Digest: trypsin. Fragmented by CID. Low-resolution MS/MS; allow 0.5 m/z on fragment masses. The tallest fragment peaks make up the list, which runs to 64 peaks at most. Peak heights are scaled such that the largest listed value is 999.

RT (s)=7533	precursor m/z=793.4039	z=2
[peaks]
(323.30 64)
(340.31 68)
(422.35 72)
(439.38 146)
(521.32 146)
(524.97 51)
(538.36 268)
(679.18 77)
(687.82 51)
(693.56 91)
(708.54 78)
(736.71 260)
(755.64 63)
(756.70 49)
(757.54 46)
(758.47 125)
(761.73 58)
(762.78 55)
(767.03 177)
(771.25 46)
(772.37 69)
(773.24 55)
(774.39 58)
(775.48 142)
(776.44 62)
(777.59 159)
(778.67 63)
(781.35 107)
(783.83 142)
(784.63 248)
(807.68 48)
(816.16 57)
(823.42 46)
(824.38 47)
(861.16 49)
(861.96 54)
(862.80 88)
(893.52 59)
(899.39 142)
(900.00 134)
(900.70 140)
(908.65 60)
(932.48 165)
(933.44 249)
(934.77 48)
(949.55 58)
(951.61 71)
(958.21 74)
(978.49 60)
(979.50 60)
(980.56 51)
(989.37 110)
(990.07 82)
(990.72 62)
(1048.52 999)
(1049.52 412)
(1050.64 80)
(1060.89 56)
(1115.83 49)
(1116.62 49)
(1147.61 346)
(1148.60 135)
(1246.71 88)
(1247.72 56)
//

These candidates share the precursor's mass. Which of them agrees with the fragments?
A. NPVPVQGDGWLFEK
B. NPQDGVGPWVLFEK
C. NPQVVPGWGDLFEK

C
Matching the b and y ions to the spectrum gives 5 for A, 6 for B and 12 for C.

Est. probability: 99%
Peak annotations:
b3-NH3: 323.30
b3: 340.31
b4-NH3: 422.35
b4: 439.38
b5-NH3: 521.32
y9²⁺: 524.97
b5: 538.36
y6: 708.54
y13²⁺: 736.71
prec-H2O²⁺: 784.63
y8-H2O: 933.44
y8: 951.61
y9: 1048.52
y9 isotope: 1049.52
y10: 1147.61
y10 isotope: 1148.60
y11: 1246.71
y11 isotope: 1247.72